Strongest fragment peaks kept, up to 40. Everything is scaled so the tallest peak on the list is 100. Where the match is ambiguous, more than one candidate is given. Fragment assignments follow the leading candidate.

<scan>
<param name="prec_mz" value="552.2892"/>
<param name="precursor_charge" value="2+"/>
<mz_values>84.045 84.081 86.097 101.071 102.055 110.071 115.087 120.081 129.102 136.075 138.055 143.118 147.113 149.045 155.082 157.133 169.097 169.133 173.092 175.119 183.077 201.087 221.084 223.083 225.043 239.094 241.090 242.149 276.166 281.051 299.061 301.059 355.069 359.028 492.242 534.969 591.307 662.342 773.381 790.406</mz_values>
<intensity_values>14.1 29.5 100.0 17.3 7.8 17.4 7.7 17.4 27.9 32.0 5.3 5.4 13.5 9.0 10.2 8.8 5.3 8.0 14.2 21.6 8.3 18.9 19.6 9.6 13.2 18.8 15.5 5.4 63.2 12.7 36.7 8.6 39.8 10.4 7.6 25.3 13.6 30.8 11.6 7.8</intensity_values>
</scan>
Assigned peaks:
175.12 → y1+
276.17 → y2+
492.24 → y4+
591.31 → y5+
662.34 → y6+
790.41 → y7+
201.09 → b2+
773.38 → y7-NH3+
183.08 → b2-H2O+
102.06 → a1+
173.09 → a2+
242.15 → int LQ
84.05 → imm E-H2O
86.10 → imm L/I
101.07 → imm Q
Possible sequences: {"EALQAVTDTR": 0.99}
Error: +1.8 ppm
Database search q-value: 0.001
Protein: Methyl-accepting chemotaxis protein (CDV28_10520, A0A521G3L5)
Stretches of unproven order: E1-A2, T7-D8

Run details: The origin of the sample is Candidatus Electronema. Metaproteomics of freshwater sediment enriched in the cable bacterium Candidatus Electronema sp. GS, used to support genome-based models of sulfide oxidation, carbon fixation and long-distance electron transport. Lysate aliquots were solubilized in water or 20–100% formic acid to depolymerize resistant proteins before label-free proteomics. Conditions of this sample: material: freshwater sediment enrichment lysate. Digestion: trypsin. Recorded on Q Exactive. Fragment peaks have been charge-reduced to 1+ wherever their charge could be determined.